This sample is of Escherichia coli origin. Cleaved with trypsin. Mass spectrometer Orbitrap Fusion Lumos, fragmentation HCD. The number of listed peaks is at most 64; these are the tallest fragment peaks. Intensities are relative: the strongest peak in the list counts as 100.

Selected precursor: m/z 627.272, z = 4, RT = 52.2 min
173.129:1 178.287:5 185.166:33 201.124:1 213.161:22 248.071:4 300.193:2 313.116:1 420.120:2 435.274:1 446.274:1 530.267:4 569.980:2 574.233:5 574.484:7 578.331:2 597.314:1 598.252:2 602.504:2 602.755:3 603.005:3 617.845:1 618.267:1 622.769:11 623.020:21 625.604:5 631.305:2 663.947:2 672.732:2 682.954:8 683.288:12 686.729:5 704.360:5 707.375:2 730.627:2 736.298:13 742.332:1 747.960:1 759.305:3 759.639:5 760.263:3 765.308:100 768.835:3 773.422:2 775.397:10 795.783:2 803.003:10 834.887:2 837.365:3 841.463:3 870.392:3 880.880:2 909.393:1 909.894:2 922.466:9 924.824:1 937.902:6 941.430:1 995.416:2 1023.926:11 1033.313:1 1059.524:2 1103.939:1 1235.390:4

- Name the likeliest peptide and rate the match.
  1. VLSC(cam)GN(deam)GGSHC(cam)DAMHFAEELTGR - very strong

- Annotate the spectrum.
  765.308 is y21 3+; 185.166 is a2; 213.161 is b2; 623.020 is precursor-NH3 4+; 736.298 is y20 3+; 683.288 is y19 3+ 13C; 622.769 is precursor-H2O 4+; 1023.926 is y19 2+; 803.003 is y22 3+; 775.397 is y7; 922.466 is y8; 682.954 is y19 3+; 574.484 is y21 4+ 13C; 937.902 is y17 2+; 625.604 is y17 3+; 574.233 is y21 4+; 704.360 is y6; 248.071 is internal SC(cam); 530.267 is y9 2+; 602.755 is y22 4+ 13C; 837.365 is y14 2+; 603.005 is y22 4+ 13C2; 768.835 is y13 2+; 663.947 is y18 3+; 602.504 is y22 4+; 631.305 is y11 2+; 995.416 is y18 2+; 300.193 is b3; 1059.524 is y9; 909.894 is y16 2+ 13C; 420.120 is internal SC(cam)GN(deam); 880.880 is y15 2+; 446.274 is y4; 201.124 is internal LS; 909.393 is y16 2+; 173.129 is internal LS-CO; 1103.939 is y20 2+